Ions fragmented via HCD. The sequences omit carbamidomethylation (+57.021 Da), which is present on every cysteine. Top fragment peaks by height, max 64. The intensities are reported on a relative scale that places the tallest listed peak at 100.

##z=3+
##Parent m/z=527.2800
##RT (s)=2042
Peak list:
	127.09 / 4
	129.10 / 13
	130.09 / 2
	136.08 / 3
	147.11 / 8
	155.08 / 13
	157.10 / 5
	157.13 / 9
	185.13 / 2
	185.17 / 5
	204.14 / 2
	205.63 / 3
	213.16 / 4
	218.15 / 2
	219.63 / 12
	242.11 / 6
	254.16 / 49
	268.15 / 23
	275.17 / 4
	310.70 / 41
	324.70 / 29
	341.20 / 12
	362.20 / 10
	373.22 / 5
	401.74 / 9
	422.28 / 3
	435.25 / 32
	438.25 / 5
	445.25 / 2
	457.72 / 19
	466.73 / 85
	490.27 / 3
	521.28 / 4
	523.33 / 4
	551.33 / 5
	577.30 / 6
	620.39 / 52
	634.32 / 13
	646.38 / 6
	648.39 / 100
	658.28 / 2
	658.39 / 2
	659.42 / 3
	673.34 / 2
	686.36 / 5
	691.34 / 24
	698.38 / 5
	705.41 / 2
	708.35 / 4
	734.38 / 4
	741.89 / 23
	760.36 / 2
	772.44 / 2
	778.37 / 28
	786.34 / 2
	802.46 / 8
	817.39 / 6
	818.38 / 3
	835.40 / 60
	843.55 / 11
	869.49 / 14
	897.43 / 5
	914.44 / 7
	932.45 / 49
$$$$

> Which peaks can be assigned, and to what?
  127.09 PG-CO internal
  129.10 y1-H2O
  130.09 y1-NH3
  147.11 y1
  155.08 PG internal
  157.10 a2
  218.15 y2
  219.63 b4++
  242.11 PGS internal
  268.15 b5++
  275.17 y3
  324.70 b6++
  341.20 b3
  362.20 y4
  373.22 b7++
  401.74 b8++
  438.25 b4
  445.25 b9++
  457.72 y11-H2O++
  466.73 y11++
  490.27 y5
  521.28 prec-H2O+++
  577.30 y6
  620.39 a6
  634.32 y7
  648.39 b6
  691.34 y8
  698.38 y15++
  741.89 y16++
  760.36 y9-H2O
  778.37 y9
  802.46 b8
  817.39 y10-H2O
  835.40 y10
  914.44 y11-H2O
  932.45 y11

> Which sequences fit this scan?
PSRPPLPGSGGSQSGAK (prob. 99%)

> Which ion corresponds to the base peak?
mz=648.39; ion=b6; description=the first 6 residues (PSRPPL), charge 1+